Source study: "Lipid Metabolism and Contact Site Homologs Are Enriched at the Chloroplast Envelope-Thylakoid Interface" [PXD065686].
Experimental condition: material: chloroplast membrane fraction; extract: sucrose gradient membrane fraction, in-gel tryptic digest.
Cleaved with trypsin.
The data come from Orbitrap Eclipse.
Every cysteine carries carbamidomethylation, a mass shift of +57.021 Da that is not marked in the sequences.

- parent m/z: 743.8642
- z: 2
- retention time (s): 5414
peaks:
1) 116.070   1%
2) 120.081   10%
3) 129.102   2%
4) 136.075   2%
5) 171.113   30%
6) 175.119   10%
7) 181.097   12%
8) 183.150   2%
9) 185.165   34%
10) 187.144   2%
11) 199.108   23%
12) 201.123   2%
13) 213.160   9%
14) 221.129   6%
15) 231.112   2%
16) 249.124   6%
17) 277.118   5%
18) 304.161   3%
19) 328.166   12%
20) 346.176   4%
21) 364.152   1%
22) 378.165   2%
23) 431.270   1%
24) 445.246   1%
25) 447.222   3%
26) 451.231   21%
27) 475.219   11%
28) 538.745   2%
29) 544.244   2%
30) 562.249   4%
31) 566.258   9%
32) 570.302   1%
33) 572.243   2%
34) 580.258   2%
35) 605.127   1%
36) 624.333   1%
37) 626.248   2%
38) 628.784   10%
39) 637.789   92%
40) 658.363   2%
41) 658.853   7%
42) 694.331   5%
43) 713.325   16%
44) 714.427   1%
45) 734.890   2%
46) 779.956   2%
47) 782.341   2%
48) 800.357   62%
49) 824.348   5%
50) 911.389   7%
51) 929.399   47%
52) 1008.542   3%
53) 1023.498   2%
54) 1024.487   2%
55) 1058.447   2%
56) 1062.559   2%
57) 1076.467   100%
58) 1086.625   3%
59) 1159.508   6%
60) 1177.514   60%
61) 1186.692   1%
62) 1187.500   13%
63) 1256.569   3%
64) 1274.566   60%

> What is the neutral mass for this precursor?
1485.714 Da, obtained as 2 × (m/z − 1.00728).

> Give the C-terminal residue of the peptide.
Arginine, written R.

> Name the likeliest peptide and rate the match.
VLPTFESFDFER (prob. 0.99)

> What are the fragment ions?
y1 at 175.119, y2 at 304.161, y3 at 451.231, y4 at 566.258, y5 at 713.325, y6 at 800.357, y7 at 929.399, y8 at 1076.467, y9 at 1177.514, y10 at 1274.566, y10^2+ at 637.789, y11^2+ at 694.331, b2 at 213.160, y6-H2O at 782.341, y7-H2O at 911.389, y9-H2O at 1159.508, y9-H2O^2+ at 580.258, y10-H2O^2+ at 628.784, a2 at 185.165, int PT-CO at 171.113, int PT-H2O at 181.097, int PT at 199.108, int TF-CO at 221.129, int TF-H2O at 231.112, int TF at 249.124, int FE at 277.118, int PTF-H2O at 328.166, int PTF at 346.176, int FES at 364.152, int TFE at 378.165, int PTFE at 475.219, int PTFES at 562.249, imm(F) at 120.081

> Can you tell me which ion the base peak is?
Assignment for m/z 1076.467: y8, i.e. the last 8 residues (FESFDFER), charge 1+.

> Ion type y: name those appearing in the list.
y1, y2, y3, y4, y5, y6, y7, y8, y9, y10 and y11.

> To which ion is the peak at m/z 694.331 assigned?
m/z 694.331: y11^2+, the last 11 residues (LPTFESFDFER), charge 2+.

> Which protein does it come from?
Uncharacterized protein (KIW84_046320, A0A9D4XL04, Pisum sativum), residues 236 to 247.